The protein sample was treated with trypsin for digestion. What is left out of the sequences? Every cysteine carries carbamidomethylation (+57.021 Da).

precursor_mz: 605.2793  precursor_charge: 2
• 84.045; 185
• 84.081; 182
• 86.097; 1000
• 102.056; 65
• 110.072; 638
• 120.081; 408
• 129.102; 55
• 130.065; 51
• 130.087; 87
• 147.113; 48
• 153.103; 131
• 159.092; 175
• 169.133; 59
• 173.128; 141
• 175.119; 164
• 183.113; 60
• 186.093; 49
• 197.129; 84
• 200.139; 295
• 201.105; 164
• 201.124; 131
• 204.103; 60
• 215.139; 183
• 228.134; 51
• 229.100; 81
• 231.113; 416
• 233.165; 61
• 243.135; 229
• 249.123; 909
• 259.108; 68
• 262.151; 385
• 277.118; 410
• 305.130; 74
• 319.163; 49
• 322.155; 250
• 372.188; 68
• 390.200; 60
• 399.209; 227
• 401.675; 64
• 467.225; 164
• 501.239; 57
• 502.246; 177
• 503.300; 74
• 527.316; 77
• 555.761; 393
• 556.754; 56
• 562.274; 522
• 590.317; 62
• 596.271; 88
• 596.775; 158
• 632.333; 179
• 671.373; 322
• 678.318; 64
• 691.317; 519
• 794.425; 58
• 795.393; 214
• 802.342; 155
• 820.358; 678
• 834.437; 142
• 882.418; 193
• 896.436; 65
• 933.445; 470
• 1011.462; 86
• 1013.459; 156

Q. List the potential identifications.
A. EFLEEYHSR
Chance of being right: 99%

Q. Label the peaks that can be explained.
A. 175.119: y1; 262.151: y2; 399.209: y3; 562.274: y4; 691.317: y5; 820.358: y6; 933.445: y7; 467.225: y7++; 277.118: b2; 390.200: b3; 802.342: y6-H2O; 401.675: y6-H2O++; 259.108: b2-H2O; 372.188: b3-H2O; 501.239: b4-H2O; 102.056: a1; 249.123: a2; 596.271: p-H2O++; 215.139: LE-CO internal; 243.135: LE internal; 84.045: immonium E-H2O; 86.097: immonium L/I; 110.072: immonium H; 120.081: immonium F